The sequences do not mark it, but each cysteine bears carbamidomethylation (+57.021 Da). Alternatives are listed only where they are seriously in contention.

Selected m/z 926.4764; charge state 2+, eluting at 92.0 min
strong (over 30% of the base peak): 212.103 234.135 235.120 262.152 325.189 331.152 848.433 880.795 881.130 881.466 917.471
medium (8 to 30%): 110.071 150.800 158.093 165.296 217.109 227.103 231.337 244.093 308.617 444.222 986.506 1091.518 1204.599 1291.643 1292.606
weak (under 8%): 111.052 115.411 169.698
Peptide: HPNIVSLQDVLMQDSR
Assignment confidence: highly likely, 90%
Modified residues: none; Monoisotopic mass: 1850.9309 Da; Matched intensity: 57%; Cleavages seen: 6 of 15; Protein: Cyclin-dependent kinase 1 (CDK1, P06493); Residues: 60-75; Taxon: Homo sapiens
Peak identities: y2 +SR 262.152 | y7 848.433 | y9 +QD 1091.518 | y10 +L 1204.599 | y11 +S 1291.643 | b2 +HP 235.120 | y1-NH3 158.093 | b2-H2O 217.109 | b3-H2O 331.152 | b9-H2O 986.506 | precursor-H2O²⁺ 917.471 | internal-PN 212.103 | internal-QD 244.093 | internal-PNI 325.189 | imm. H 110.071

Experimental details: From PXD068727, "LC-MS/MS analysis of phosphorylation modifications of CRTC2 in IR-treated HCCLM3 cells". The sample was prepared from Homo sapiens. Recorded for this sample: strain: HCCLM3; material: cells; treatment: ionizing irradiation; extract: CRTC2 pull-down, tryptic digest. Proteins were subjected to digestion with trypsin. The instrument was Orbitrap Eclipse, and the fragmentation method was HCD.